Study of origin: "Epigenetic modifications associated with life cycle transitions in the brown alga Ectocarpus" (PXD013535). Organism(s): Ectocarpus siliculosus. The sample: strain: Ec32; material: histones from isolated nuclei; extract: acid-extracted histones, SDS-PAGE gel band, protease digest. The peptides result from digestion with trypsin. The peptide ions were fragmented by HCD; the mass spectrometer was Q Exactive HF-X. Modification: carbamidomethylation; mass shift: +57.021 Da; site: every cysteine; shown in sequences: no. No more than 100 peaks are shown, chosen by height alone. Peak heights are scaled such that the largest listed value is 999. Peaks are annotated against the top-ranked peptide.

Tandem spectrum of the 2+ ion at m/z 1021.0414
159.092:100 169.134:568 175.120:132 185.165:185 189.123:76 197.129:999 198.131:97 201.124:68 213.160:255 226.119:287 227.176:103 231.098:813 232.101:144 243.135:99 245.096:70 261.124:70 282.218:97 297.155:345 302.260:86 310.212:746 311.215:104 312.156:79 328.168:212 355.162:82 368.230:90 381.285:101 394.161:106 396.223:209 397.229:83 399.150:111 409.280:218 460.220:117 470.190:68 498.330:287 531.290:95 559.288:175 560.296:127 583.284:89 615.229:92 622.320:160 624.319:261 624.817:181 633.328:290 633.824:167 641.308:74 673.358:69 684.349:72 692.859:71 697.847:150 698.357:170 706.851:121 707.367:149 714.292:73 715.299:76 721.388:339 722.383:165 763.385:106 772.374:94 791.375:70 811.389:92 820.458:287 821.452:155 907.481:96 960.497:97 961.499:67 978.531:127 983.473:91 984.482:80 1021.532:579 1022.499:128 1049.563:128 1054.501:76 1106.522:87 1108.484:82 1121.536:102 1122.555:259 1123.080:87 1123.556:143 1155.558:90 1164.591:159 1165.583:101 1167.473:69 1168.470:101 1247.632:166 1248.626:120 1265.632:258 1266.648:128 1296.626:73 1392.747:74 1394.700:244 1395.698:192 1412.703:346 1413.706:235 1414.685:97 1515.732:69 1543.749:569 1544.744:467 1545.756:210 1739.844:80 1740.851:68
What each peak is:
* 189.123 = y2
* 498.330 = y5
* 243.135 = b2
* 622.320 = b5
* 721.388 = b6
* 820.458 = b7
* 907.481 = b8
* 978.531 = b9
* 1049.563 = b10
* 1164.591 = b11
* 1265.632 = b12
* 633.328 = b12++
* 1412.703 = b13
* 706.851 = b13++
* 1543.749 = b14
* 772.374 = b14++
* 1739.844 = b16
* 960.497 = b9-H2O
* 1247.632 = b12-H2O
* 624.319 = b12-H2O++
* 1394.700 = b13-H2O
* 697.847 = b13-H2O++
* 763.385 = b14-H2O++
* 310.212 = int PVI
* 328.168 = int MPV
* 409.280 = int PVIV
* 311.215 = int PVI iso1
* 624.817 = b12-H2O++ iso1
* 961.499 = b9-H2O iso1
* 1248.626 = b12-H2O iso1
* 1395.698 = b13-H2O iso1
* 1413.706 = b13 iso1
* 1544.744 = b14 iso1
* 1545.756 = b14 iso2
* 1740.851 = b16 iso1
Assignment: IEEIHVVSAADTFMPVIVA (0.99)
Modifications: none
Theoretical neutral mass: 2040.0602 Da
Precursor error: +4.0 ppm
Explained intensity: 42%
Bond coverage: 13 of 18
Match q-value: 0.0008
Protein: aspartate--tRNA ligase (ASPRS, D7FT77)
Taxon: Ectocarpus siliculosus
Measured neutral mass: 2040.068 Da
Cleavage: one end was not made by the enzyme